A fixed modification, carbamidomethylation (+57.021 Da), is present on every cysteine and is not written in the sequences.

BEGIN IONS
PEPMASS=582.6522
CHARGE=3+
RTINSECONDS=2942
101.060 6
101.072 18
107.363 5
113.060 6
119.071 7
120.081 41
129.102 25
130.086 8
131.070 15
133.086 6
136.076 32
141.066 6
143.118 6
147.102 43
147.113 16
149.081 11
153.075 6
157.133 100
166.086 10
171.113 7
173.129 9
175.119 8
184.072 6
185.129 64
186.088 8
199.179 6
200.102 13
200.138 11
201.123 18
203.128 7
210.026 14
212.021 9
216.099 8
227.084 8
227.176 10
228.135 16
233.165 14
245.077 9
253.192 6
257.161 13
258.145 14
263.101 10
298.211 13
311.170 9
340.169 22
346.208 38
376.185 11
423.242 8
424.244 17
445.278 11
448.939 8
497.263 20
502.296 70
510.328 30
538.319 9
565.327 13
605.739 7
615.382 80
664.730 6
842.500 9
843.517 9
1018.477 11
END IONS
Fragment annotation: 101.072 immonium Q, 120.081 immonium F, 129.102 y1-H2O, 130.086 y1-NH3, 143.118 internal IG-CO, 147.113 y1, 157.133 a2, 171.113 internal IG, 185.129 b2, 199.179 internal IL-CO, 200.102 internal AQ, 200.138 internal NI-CO, 216.099 internal SQ, 227.176 internal IL, 228.135 internal NI, 245.077 internal DE, 257.161 y2-H2O, 258.145 y2-NH3, 263.101 internal FD, 298.211 b3, 346.208 y3, 376.185 internal LFD, 445.278 b4, 502.296 y5, 615.382 y6, 842.500 y8, 1018.477 b9
First choice: AILFDESQNIIGVAQK (secure, 99%)
PTMs: none
Molecular formula: C78H128N20O25
Calculated monoisotopic mass: 1744.9359 Da
Matched intensity: 60%
Order not shown by the fragments: A1-I2, D5-Q8, G12-V13, A14-Q15

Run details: Proteins were cut into peptides with trypsin. Fragmentation by HCD; spectra measured on Q Exactive HF.